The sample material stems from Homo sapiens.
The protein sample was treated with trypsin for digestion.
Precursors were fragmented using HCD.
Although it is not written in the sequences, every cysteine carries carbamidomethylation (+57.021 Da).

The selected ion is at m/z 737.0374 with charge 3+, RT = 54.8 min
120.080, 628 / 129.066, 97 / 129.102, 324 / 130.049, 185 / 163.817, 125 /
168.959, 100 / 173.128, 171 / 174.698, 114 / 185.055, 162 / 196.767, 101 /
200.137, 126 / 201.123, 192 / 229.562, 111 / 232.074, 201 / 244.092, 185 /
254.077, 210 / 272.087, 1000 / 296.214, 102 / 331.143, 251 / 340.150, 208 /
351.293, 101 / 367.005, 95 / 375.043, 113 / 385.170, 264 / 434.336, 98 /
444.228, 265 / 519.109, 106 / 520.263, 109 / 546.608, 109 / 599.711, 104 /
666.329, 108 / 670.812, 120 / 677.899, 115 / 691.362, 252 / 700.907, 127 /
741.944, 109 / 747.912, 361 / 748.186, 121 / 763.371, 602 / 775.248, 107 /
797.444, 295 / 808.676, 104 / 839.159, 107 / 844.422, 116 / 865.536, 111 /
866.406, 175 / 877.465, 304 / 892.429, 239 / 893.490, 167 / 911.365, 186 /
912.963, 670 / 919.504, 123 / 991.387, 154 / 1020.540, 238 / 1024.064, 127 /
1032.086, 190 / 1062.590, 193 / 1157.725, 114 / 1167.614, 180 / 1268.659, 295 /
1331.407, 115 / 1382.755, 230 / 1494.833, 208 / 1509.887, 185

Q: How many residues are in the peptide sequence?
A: It contains 19 residues.

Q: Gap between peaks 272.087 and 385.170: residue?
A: The gap comes to 113.083. The residue that fits is leucine or isoleucine (L/I), residue mass 113.084.

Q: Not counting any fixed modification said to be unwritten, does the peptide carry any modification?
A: Reportable modification: yes; acetylation on the N-terminus.

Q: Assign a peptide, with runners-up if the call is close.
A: {"[+42.0106]-DNIACVILTFKEPFGTEGR": 0.99}

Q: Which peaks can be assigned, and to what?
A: y6 (666.329), y7 (763.371), y8 (892.429), y11 (1268.659), y12++ (691.362), y13 (1494.833), y13++ (747.912), y14++ (797.444), y15++ (877.465), y16++ (912.963), b2 (272.087), b3 (385.170), y4-H2O (444.228), b2-H2O (254.077), a1 (130.049), a2 (244.092), internal ACV (331.143), imm F (120.080)

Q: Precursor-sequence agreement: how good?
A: The deviation from the calculated m/z of 737.0368 is +0.8 ppm.

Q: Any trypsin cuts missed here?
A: Cleavage did not occur after K11; the total is 1.